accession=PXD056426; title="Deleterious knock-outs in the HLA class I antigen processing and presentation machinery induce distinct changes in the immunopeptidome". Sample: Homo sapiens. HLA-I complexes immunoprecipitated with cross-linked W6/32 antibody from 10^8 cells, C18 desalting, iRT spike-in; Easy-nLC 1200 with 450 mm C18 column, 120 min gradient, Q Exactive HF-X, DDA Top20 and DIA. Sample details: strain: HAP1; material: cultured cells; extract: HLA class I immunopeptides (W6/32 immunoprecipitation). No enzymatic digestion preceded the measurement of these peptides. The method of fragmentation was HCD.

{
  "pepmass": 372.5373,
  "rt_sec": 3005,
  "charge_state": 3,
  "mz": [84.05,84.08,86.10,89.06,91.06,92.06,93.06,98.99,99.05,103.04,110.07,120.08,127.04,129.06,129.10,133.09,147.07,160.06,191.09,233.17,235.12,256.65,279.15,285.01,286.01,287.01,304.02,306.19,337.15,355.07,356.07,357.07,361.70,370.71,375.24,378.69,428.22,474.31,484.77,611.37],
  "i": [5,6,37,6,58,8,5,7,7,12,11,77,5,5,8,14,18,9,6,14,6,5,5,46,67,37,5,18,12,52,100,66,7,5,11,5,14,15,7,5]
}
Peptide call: FIDEHVTRV
Posterior probability: 0.99
Molecular formula: C50H78N14O15
Error: +11.6 ppm
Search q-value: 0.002
Protein: IgLON family member 5 (IGLON5, A6NGN9)
Species: Homo sapiens
Observed mass: 1114.590 Da
Residues whose order the peaks leave open: T7-V9
Peaks accounted for:
m/z 84.05: imm E-H2O
m/z 86.10: imm L/I
m/z 110.07: imm H
m/z 120.08: imm F
m/z 233.17: a2+
m/z 306.19: y5++
m/z 361.70: y6-H2O++
m/z 370.71: y6++
m/z 375.24: y3+
m/z 428.22: y7++
m/z 474.31: y4+
m/z 484.77: y8++
m/z 611.37: y5+